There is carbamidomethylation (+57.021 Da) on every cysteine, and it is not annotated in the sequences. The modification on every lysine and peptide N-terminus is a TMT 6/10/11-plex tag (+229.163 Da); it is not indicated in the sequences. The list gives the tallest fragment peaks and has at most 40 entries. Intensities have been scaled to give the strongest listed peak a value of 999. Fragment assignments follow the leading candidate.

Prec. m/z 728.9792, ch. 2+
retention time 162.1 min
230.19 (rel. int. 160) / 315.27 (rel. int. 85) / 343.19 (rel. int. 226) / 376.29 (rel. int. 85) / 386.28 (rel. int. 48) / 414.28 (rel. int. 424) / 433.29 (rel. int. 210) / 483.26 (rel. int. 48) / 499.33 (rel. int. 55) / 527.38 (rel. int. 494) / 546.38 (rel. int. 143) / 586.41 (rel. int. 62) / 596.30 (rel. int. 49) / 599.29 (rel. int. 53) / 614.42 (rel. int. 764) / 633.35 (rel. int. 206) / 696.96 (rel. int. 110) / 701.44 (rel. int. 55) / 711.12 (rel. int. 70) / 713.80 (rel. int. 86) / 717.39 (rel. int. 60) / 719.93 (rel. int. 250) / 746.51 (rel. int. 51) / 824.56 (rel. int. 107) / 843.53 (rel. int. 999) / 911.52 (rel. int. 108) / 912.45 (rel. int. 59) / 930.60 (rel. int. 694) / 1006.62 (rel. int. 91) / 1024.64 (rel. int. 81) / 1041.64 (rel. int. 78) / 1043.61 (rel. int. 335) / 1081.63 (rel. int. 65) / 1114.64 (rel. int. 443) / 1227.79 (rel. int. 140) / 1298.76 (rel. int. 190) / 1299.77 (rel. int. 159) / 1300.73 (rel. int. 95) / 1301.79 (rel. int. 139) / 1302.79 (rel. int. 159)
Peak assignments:
| m/z | ion |
|---|---|
| 843.53 | y6 |
| 614.42 | b4 |
| 930.60 | y7 |
| 527.38 | b3 |
| 1114.64 | y9 |
| 414.28 | b2 |
| 1043.61 | y8 |
| 719.93 | precursor-H2O++ |
| 343.19 | b1 |
| 433.29 | y2 |
| 633.35 | y4 |
| 546.38 | y3 |
| 911.52 | b7 |
| 824.56 | b6 |
| 1006.62 | b8-H2O |
| 315.27 | a1 |
| 376.29 | y1 |
| 1024.64 | b8 |
| 1081.63 | b9 |
| 586.41 | a4 |
| 912.45 | b7 13C |
| 499.33 | a3 |
| 746.51 | y5 |
| 596.30 | b4-H2O |
| 386.28 | a2 |
Proposed sequence: LALSPLSLGK
Est. probability: 99%
Modified residues: only the fixed ones | Chemical formula: C62[13C]8H123N13[15N]2O17 | Monoisotopic mass: 1455.9430 Da | Precursor error: +0.5 ppm | Bond coverage: 9 of 9 | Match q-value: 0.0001 | Taxon: Homo sapiens | Precursor neutral mass: 1455.944 Da

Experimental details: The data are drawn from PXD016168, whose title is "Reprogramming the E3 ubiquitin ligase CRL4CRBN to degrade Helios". The sample comes from Homo sapiens. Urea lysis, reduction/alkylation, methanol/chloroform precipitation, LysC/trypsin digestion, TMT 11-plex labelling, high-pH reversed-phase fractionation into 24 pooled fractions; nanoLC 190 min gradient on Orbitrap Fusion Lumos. The sample was digested using trypsin. Mass spectrometer: Orbitrap Fusion Lumos. Fragmentation method: CID. The fragment scans are low resolution (about ±0.5 m/z).